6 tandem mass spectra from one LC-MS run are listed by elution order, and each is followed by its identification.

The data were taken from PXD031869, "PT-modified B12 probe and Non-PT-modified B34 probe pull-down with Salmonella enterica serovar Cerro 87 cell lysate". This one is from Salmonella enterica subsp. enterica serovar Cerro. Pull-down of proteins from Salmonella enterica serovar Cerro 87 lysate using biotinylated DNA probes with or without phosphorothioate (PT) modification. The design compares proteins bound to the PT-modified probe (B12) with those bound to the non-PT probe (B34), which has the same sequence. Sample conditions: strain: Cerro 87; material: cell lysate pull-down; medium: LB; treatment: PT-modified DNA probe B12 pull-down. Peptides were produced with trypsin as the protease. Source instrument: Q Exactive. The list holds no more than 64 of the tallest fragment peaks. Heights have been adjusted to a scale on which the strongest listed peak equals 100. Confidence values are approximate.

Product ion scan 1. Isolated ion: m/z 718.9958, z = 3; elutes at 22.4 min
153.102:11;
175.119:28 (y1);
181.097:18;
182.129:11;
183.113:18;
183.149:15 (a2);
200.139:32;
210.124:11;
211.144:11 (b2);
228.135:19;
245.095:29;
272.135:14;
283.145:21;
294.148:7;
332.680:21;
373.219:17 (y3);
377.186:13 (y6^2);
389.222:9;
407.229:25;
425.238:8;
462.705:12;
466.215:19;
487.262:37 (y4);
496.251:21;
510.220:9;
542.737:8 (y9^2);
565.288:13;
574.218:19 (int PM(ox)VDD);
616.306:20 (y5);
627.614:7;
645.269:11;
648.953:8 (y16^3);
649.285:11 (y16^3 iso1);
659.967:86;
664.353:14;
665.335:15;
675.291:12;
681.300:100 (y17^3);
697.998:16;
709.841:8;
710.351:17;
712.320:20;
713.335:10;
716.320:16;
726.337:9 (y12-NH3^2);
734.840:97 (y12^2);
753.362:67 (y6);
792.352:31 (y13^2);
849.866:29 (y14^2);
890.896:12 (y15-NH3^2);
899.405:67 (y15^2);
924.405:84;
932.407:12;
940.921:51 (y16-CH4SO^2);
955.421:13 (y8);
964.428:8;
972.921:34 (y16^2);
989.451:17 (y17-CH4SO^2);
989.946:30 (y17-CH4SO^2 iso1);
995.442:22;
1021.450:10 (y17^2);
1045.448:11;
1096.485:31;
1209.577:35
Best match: LPM(ox)VDDLRDESDHENPTR (99%)
Observed mass: 2153.966 Da

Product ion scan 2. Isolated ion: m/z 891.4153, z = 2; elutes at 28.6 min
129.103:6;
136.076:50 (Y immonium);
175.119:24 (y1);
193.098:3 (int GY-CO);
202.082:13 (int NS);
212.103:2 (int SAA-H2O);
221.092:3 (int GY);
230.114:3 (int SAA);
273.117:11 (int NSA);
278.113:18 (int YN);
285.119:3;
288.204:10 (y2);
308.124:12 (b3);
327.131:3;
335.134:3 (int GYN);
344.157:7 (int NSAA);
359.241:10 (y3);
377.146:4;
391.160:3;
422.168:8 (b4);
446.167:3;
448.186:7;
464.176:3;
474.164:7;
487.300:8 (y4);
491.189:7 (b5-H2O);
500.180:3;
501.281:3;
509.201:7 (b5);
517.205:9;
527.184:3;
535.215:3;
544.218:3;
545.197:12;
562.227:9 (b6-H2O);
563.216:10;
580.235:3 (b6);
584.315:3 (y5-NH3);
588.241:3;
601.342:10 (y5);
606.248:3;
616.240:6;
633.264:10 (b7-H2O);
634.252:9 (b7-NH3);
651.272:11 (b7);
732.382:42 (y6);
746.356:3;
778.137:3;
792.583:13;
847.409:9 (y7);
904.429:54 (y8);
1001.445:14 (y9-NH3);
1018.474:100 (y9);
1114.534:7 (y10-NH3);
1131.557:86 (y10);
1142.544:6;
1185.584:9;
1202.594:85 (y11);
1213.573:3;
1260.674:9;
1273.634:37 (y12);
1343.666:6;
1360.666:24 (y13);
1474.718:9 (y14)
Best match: SGYNSAALNGDMNQALR (99%)
Species: Salmonella enterica
Observed mass: 1780.816 Da

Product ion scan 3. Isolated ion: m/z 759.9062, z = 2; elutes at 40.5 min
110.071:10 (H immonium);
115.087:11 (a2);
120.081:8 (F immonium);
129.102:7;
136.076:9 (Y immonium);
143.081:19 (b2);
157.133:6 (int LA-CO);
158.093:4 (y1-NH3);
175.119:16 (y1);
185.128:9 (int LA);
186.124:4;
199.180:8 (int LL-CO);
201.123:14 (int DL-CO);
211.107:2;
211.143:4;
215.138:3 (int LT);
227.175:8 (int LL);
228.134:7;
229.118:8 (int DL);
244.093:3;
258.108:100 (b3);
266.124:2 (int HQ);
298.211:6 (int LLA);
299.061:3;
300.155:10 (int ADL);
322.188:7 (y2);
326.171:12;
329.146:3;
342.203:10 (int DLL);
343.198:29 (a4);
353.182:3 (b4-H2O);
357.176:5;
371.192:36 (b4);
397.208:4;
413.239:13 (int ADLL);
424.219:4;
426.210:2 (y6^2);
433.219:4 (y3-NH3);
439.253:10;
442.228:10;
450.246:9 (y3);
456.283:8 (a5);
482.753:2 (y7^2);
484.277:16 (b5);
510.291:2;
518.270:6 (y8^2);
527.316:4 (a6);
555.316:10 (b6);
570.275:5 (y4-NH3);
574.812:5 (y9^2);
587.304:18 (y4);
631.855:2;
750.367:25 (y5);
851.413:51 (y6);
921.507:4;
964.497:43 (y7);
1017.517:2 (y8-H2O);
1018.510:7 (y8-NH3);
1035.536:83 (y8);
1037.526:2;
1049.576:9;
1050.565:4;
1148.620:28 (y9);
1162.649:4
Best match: AADLLALTYHQFR (99%)
Observed mass: 1517.798 Da

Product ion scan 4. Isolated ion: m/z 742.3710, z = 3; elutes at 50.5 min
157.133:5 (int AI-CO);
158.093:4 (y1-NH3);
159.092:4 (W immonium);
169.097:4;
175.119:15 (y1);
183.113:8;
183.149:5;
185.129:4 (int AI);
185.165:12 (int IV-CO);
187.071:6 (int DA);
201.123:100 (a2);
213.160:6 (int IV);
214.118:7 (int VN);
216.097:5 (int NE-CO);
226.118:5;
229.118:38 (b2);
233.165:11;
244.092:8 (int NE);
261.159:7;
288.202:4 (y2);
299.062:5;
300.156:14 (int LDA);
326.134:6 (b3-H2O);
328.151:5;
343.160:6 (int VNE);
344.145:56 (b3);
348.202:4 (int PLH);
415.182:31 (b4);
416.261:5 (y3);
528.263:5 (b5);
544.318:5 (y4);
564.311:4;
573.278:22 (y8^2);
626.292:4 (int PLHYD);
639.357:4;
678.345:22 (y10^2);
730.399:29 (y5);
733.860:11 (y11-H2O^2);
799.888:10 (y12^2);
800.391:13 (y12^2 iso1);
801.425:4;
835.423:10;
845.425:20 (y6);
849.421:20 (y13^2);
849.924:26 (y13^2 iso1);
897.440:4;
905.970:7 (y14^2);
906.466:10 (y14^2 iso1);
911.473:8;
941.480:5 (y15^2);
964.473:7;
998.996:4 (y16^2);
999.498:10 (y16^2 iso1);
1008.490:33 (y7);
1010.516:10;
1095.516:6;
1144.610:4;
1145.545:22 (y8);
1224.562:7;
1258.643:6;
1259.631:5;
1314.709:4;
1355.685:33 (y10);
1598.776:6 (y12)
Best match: DLDAIVNEPLHYDWQQLR (99%)
Observed mass: 2224.091 Da
Probably mixed in: LFEMEGVDLEFR/2 at m/z 742.86, with b2 261.159, y4 564.311, y8 964.473, y9 1095.516, y10 1224.562

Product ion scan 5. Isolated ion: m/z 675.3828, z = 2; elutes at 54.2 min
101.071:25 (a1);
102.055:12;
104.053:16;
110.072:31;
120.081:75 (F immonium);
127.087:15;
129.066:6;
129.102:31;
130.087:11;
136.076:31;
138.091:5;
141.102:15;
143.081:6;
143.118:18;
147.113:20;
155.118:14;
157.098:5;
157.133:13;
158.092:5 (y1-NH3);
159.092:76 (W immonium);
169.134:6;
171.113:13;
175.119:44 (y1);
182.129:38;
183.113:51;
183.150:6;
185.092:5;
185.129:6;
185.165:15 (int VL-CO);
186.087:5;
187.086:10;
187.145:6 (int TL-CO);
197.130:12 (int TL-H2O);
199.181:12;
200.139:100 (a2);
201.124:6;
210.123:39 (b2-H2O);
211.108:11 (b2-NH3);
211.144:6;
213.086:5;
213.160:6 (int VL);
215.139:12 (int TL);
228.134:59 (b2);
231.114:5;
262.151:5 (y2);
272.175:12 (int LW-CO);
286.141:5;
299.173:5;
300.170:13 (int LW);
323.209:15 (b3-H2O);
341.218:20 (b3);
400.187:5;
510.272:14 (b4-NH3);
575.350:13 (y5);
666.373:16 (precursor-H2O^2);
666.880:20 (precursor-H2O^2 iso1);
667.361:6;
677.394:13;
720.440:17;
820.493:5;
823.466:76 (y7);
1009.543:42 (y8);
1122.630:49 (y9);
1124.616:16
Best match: QVLWFTTLVSR (99%)
Observed mass: 1348.751 Da

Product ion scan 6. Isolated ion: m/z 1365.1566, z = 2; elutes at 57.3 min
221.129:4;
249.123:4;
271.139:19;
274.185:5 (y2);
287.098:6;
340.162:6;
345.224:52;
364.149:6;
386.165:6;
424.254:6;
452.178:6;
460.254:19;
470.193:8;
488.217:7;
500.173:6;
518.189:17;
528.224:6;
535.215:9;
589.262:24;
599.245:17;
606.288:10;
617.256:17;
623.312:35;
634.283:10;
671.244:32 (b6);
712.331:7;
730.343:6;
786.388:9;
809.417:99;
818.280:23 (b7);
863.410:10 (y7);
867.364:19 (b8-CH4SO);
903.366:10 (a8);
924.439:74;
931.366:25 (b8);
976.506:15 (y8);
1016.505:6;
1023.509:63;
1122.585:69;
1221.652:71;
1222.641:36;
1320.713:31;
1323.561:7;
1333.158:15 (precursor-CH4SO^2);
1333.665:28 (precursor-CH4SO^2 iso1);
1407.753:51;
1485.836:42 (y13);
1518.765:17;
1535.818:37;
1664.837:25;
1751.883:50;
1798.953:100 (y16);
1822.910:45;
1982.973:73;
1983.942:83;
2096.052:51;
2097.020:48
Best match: AMSEHDM(ox)LPSEPVTIVLSQMGWVR (90%)
Observed mass: 2728.299 Da